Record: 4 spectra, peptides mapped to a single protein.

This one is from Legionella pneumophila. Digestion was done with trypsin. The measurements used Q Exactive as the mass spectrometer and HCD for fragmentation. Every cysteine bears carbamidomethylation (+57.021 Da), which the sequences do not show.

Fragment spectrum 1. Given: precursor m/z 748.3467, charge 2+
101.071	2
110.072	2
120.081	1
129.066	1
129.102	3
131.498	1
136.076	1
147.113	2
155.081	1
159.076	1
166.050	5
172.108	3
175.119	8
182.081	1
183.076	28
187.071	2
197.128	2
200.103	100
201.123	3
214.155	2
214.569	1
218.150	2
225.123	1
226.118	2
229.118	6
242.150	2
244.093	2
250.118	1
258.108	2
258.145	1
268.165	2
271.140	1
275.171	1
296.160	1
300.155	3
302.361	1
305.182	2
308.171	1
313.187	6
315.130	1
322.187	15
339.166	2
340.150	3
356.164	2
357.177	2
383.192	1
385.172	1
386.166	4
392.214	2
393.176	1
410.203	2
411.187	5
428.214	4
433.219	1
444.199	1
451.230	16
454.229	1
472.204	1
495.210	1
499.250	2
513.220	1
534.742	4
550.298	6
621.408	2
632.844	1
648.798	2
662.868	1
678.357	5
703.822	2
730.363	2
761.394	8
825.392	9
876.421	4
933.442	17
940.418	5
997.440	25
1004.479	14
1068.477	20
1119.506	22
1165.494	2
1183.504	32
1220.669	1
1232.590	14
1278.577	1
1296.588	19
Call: AQIDAGDM[Oxidation]QVEFR [0.99]
Assignments:
101.071 → imm. Q
120.081 → imm. F
129.066 → internal-AG
159.076 → internal-DA-28
172.108 → a(2)
175.119 → y(1)
183.076 → b(2)-17
187.071 → internal-DA
200.103 → b(2)
201.123 → internal-ID-28
214.155 → internal-QI-28
229.118 → internal-ID
242.150 → internal-QI
244.093 → internal-DAG
296.160 → b(3)-17
300.155 → internal-IDA
313.187 → b(3)
322.187 → y(2)
357.177 → internal-QID
410.203 → b(4)-18
411.187 → b(4)-17
428.214 → b(4)
433.219 → y(3)-18
451.230 → y(3)
499.250 → b(5)
534.742 → y(9)^2
550.298 → y(4)
648.798 → y(11)^2
678.357 → y(5)
703.822 → y(12)-18^2
761.394 → y(6)-64
825.392 → y(6)
876.421 → y(7)-64
933.442 → y(8)-64
940.418 → y(7)
997.440 → y(8)
1004.479 → y(9)-64
1068.477 → y(9)
1119.506 → y(10)-64
1165.494 → y(10)-18
1183.504 → y(10)
1232.590 → y(11)-64
1278.577 → y(11)-18
1296.588 → y(11)

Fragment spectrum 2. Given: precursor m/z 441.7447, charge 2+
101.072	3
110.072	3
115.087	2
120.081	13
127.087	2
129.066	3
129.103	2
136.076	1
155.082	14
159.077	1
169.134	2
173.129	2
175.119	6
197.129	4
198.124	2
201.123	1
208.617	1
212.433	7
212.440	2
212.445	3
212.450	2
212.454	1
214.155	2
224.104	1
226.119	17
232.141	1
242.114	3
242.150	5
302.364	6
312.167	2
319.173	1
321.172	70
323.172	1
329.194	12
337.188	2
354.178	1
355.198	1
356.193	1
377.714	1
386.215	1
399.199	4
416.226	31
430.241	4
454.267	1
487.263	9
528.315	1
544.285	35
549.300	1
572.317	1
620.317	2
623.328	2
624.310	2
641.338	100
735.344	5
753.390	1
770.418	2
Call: GAIPGAPGSR [0.99]
Assignments:
101.072 → a(2)
127.087 → internal-PG-28
129.066 → b(2)
155.082 → internal-PG
175.119 → y(1)
214.155 → a(3)
224.104 → internal-PGS-18
226.119 → internal-PGA
242.114 → internal-PGS
242.150 → b(3)
312.167 → y(7)-18^2
319.173 → y(3)
321.172 → y(7)^2
323.172 → internal-PGAP
377.714 → y(8)^2
399.199 → y(4)-17
416.226 → y(4)
487.263 → y(5)
544.285 → y(6)
623.328 → y(7)-18
624.310 → y(7)-17
641.338 → y(7)

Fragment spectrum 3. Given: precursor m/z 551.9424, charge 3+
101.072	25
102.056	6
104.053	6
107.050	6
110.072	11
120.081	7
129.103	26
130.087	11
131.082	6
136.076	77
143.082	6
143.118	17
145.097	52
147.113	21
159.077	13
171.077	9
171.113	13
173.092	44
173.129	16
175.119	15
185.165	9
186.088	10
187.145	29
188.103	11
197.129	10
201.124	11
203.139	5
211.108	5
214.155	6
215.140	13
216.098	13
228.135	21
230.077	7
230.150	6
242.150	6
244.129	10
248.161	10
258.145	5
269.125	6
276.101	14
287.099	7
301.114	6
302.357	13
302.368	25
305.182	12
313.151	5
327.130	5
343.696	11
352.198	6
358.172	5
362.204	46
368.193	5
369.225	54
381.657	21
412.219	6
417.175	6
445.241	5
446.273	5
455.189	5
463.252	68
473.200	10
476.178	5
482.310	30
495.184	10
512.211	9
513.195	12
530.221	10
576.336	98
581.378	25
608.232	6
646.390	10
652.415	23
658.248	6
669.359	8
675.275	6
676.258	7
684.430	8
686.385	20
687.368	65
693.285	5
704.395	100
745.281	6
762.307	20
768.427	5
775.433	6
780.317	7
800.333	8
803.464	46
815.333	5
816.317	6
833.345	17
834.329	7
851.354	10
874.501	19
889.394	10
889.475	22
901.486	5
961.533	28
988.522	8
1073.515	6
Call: TAANDGYSAVQLTGGTK [0.99]
Assignments:
101.072 → imm. Q
129.103 → y(1)-18
130.087 → y(1)-17
131.082 → internal-SA-28
136.076 → imm. Y
143.082 → internal-AA
143.118 → internal-AV-28
145.097 → a(2)
147.113 → y(1)
159.077 → internal-SA
171.113 → internal-AV
173.092 → b(2)
186.088 → internal-AN
187.145 → internal-LT-28
197.129 → internal-LT-18
214.155 → internal-QL-28
215.140 → internal-LT
216.098 → internal-TGG
228.135 → internal-VQ
230.077 → internal-ND
230.150 → y(2)-18
242.150 → internal-QL
244.129 → b(3)
248.161 → y(2)
258.145 → internal-SAV
287.099 → internal-NDG
301.114 → internal-AND
305.182 → y(3)
343.696 → y(7)-18^2
358.172 → b(4)
362.204 → y(4)
445.241 → y(5)-18
455.189 → b(5)-18
463.252 → y(5)
473.200 → b(5)
512.211 → b(6)-18
513.195 → b(6)-17
530.221 → b(6)
576.336 → y(6)
675.275 → b(7)-18
676.258 → b(7)-17
686.385 → y(7)-18
687.368 → y(7)-17
693.285 → b(7)
704.395 → y(7)
762.307 → b(8)-18
780.317 → b(8)
803.464 → y(8)
833.345 → b(9)-18
834.329 → b(9)-17
851.354 → b(9)
874.501 → y(9)
961.533 → y(10)

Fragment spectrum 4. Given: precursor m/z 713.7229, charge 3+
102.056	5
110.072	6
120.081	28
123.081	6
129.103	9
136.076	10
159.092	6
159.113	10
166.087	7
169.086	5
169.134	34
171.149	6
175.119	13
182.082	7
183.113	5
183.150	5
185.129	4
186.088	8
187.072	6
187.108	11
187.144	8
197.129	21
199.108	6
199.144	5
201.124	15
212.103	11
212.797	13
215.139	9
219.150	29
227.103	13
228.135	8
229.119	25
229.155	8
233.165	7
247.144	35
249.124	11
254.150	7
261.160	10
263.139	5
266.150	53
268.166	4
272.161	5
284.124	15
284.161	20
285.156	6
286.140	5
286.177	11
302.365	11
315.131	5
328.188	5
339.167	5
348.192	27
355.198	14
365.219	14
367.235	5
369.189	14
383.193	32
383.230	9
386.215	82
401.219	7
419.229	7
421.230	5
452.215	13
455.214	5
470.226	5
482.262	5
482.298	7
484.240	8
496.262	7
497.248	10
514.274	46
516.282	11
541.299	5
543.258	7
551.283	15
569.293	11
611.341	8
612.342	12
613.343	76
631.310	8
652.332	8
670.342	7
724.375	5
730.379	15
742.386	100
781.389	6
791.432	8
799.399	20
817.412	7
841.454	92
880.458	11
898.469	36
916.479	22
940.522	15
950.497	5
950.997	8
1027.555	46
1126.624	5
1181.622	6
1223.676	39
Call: VFTPEGVSVPVSVVEVQPNR [0.99]
Assignments:
102.056 → imm. E
120.081 → imm. F
159.113 → internal-VS-28
169.134 → internal-VP-28
171.149 → internal-VV-28
175.119 → y(1)
187.072 → internal-EG
187.108 → internal-VS
197.129 → internal-VP
199.108 → internal-TP
199.144 → internal-VV
201.124 → internal-VE-28
212.103 → internal-PN
219.150 → a(2)
227.103 → internal-PE
228.135 → internal-VQ
229.119 → internal-VE
247.144 → b(2)
249.124 → y(4)-17^2
266.150 → internal-SVP-18
268.166 → internal-VSV-18
284.124 → internal-PEG
284.161 → internal-SVP
286.140 → internal-EGV
286.177 → internal-VSV
328.188 → internal-VVE
348.192 → b(3)
369.189 → y(3)-17
383.193 → internal-PEGV
383.230 → internal-VSVP
386.215 → y(3)
421.230 → y(7)^2
470.226 → internal-PEGVS
482.298 → internal-PVSVV
496.262 → y(4)-18
497.248 → y(4)-17
514.274 → y(4)
569.293 → internal-PEGVSV
611.341 → internal-PVSVVE
612.342 → y(11)^2
613.343 → y(5)
631.310 → b(6)
724.375 → y(6)-18
730.379 → b(7)
742.386 → y(6)
799.399 → b(8)-18
817.412 → b(8)
841.454 → y(7)
898.469 → b(9)-18
916.479 → b(9)
940.522 → y(8)
1027.555 → y(9)
1126.624 → y(10)
1181.622 → b(12)-18
1223.676 → y(11)

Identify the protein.
Large ribosomal subunit protein uL3 (rplC, Q5ZYP3).

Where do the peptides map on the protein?
VFTPEGVSVPVSVVEVQPNR (15-34), TAANDGYSAVQLTGGTK (40-56), AQIDAGDMQVEFR (72-84), GAIPGAPGSR (193-202).

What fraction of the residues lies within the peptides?
60 of 216 residues; coverage 28%.